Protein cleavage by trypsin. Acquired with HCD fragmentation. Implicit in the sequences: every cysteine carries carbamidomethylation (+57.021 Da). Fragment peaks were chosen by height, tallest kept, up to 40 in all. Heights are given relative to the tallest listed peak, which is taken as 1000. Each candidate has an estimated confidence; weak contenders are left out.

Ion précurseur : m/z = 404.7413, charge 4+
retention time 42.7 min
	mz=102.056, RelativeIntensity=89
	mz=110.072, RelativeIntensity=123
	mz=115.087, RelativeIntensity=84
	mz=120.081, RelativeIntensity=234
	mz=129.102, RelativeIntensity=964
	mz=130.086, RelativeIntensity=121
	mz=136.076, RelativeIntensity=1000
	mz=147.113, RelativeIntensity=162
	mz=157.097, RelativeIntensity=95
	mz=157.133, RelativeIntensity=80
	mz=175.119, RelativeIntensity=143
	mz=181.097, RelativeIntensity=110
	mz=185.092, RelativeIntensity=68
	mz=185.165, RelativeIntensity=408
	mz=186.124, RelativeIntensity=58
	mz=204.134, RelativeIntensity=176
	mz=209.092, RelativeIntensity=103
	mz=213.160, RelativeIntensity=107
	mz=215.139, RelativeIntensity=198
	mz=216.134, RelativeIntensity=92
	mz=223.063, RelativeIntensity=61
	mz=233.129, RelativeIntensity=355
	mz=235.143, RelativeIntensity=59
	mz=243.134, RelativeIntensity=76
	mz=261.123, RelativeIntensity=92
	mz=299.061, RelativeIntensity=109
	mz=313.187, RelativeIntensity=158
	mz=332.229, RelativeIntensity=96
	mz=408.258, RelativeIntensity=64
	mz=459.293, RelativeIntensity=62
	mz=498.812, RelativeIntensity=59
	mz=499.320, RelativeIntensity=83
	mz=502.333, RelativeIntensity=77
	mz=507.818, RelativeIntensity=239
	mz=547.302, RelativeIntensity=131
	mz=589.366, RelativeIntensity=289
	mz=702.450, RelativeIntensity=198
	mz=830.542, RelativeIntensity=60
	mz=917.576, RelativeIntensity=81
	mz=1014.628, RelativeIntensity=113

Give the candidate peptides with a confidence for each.
1) VLEPYPSKLSGLKGK	0.99

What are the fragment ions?
* 136.076 = Imm-Y
* 129.102 = y1-H2O
* 185.165 = a2
* 233.129 = internal PY-CO
* 589.366 = y6
* 507.818 = y10(2+)
* 702.450 = y7
* 215.139 = internal LE-CO
* 204.134 = y2
* 147.113 = y1
* 313.187 = internal PSK
* 130.086 = y1-NH3
* 1014.628 = y10
* 213.160 = b2
* 332.229 = y3
* 157.097 = internal PS-CO
* 216.134 = internal SK
* 261.123 = internal PY
* 102.056 = Imm-E
* 917.576 = y9
* 502.333 = y5
* 243.134 = internal LE
* 185.092 = internal PS
* 459.293 = y9(2+)
* 830.542 = y8
* 498.812 = y10-H2O(2+)
* 186.124 = y2-H2O

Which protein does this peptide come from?
Leucine--tRNA ligase, cytoplasmic (LARS1, Q9P2J5), residues 271 to 285.

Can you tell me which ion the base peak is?
The ion Imm-Y accounts for m/z 136.076: the immonium ion of tyrosine.